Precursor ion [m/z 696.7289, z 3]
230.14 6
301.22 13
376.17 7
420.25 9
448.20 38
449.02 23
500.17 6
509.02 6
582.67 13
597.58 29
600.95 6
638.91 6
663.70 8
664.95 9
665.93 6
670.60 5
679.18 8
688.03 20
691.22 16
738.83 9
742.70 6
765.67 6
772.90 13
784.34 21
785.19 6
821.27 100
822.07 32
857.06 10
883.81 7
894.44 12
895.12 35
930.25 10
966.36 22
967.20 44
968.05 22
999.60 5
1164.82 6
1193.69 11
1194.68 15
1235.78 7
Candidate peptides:
- [TMT6plex]-AFPPPRPPPPNWEK[TMT6plex] (prob. 0.99)
PTMs: a TMT 6/10/11-plex tag on the N-terminus and a TMT 6/10/11-plex tag on K14 | Chemical formula: C95[13C]8H152N22[15N]2O22 | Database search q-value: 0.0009 | Taxon: Homo sapiens | Neutral mass: 2087.165 Da | Order taken from the database: P4-R6, P9-N11, W12-E13
Annotation: 301.22 b_1 | 376.17 y_1 | 420.25 a_2 | 448.20 b_2 | 500.17 y_6^2 | 597.58 y_8^2 | 691.22 y_3 | 772.90 y_11^2 | 821.27 y_12^2 | 857.06 b_13^2 | 894.44 y_13^2 | 999.60 y_6 | 1193.69 y_8

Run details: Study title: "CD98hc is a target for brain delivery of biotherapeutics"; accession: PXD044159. The sample was prepared from Homo sapiens. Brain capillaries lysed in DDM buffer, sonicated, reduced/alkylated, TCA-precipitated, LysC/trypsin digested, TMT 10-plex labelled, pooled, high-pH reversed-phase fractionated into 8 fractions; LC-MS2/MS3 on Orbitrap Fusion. The proteins underwent trypsin digestion. Precursors were fragmented using CID; instrument: Orbitrap Fusion. Low-resolution MS/MS; allow 0.5 m/z on fragment masses.